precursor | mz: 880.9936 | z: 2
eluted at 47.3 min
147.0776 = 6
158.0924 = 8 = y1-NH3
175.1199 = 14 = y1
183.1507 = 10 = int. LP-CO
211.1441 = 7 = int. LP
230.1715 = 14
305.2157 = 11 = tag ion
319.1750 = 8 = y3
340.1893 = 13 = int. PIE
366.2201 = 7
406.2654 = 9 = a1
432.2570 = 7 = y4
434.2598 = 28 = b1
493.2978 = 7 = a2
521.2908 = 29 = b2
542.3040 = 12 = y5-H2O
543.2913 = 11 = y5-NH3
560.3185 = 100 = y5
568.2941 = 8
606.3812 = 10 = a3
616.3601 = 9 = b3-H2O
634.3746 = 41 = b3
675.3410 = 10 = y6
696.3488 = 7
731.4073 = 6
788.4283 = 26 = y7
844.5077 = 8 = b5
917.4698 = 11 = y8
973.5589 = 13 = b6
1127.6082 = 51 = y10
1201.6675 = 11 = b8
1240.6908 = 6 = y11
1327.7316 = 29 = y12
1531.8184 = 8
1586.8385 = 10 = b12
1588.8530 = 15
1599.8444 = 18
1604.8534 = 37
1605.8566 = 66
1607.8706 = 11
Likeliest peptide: [+304.2071]-ESLPIELDQLSGR
Est. probability: 0.99
Elemental formula: C70[13C]7H130N18[15N]2O26 | Matched intensity: 71% | Protein: Oxidation resistance protein 1 (Oxr1, Q4KMM3) | Position in protein: 284-296 | Protein's organism: Mus musculus | Precursor neutral mass: 1759.973 Da

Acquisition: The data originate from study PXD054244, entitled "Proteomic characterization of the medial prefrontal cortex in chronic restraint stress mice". Source organism: Mus musculus. Sample details: material: medial prefrontal cortex. The protease used was trypsin. Instrument for these spectra: Orbitrap Fusion Lumos.